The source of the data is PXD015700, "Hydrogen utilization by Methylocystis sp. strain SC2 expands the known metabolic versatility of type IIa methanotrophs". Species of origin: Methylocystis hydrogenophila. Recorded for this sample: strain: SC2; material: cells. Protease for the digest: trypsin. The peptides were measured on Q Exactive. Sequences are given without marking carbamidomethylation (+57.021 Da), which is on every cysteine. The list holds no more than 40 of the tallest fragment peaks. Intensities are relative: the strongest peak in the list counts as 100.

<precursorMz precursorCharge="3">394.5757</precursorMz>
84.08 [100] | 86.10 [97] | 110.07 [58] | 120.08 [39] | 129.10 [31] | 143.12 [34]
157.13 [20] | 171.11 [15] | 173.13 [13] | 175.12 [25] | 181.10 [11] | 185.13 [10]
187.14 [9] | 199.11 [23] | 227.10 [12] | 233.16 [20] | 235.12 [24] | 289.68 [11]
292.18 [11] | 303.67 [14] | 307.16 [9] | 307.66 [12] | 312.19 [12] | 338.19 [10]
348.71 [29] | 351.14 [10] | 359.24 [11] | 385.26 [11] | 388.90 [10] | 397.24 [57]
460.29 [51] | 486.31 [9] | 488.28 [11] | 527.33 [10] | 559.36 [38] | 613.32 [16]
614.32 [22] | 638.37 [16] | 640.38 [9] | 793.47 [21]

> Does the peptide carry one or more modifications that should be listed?
The answer is no.

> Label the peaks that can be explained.
84.08 Imm-K-NH3, 86.10 Imm-L/I, 110.07 Imm-H, 120.08 Imm-F, 157.13 int. LA-CO, 175.12 y1, 185.13 int. LA, 235.12 int. PH, 303.67 b5-NH3 2+, 312.19 b5 2+, 348.71 y6 2+, 359.24 y3, 388.90 precursor-NH3 3+, 397.24 y7 2+, 460.29 y4, 486.31 b4, 559.36 y5, 793.47 y7

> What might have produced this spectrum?
KFIPHVTLAR - 99%

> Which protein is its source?
RNA 2',3'-cyclic phosphodiesterase (thpR, A0A3G8M4X6, Methylocystis rosea), residues 116 to 125.

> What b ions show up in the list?
b4 and b5.